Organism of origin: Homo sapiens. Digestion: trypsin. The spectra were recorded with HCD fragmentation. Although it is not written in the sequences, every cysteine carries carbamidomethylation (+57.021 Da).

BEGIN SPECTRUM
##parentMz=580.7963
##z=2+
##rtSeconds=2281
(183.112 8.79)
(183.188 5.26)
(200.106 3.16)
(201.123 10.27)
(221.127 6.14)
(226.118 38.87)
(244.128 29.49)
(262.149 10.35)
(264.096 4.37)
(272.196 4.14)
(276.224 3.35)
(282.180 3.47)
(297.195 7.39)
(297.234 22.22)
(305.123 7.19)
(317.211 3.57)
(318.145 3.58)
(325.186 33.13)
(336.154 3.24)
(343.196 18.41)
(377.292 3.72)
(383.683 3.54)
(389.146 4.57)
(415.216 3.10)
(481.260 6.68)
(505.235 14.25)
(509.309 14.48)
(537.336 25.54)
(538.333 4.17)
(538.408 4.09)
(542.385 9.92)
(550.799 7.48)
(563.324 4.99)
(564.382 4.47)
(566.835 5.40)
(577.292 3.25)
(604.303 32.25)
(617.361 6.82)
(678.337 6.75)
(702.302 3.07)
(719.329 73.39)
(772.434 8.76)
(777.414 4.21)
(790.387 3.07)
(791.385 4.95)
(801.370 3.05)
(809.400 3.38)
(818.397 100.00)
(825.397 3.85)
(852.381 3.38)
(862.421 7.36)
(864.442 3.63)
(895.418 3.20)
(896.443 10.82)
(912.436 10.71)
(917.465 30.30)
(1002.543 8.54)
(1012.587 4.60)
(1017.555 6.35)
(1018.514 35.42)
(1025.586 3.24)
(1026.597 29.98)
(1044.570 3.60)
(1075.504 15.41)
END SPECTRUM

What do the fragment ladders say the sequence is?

The precursor sits at m/z 580.7963 with charge 2+, so the neutral mass is 1159.578 Da.

y series, reading in from the C-terminus, initial value water plus a proton (19.018):
y2 262.149: +243.131 = maybe D + K, or R + S; order not shown
y4 505.235: +243.086 = maybe D + Q, or E + N, or G + W; order not shown
y5 604.303: +99.068 = V
y6 719.329: +115.026 = D
y7 818.397: +99.068 = V
y8 917.465: +99.068 = V
y9 1018.514: +101.049 = T
Remainder from the last y ion to MH+: 142.07 = a gap consistent with A + A

The b series is read from the N-terminus and starts from a proton (1.007):
b2 244.128: +243.121 = maybe D + K, or G + W, or R + S; order not shown
b3 343.196: +99.068 = V

These singly charged ions give only part of the sequence: [142.07 Da]TVVDV[243.086 Da][243.131 Da].

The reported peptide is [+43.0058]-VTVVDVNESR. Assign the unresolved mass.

[+43.0058]-V accounts for the 142.07 gap (calc. 142.074).
NE accounts for the 243.086 gap (calc. 243.086).
SR accounts for the 243.131 gap (calc. 243.133).
Peptide mass: 1159.583 Da (calculated).

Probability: 0.99
Fragment annotation: 183.112 is TV-H2O internal | 201.123 is TV internal | 226.118 is b2-H2O | 244.128 is b2 | 262.149 is y2 | 325.186 is b3-H2O | 343.196 is b3 | 415.216 is TVVD internal | 505.235 is y4 | 604.303 is y5 | 702.302 is y6-NH3 | 719.329 is y6 | 801.370 is y7-NH3 | 818.397 is y7 | 917.465 is y8 | 1018.514 is y9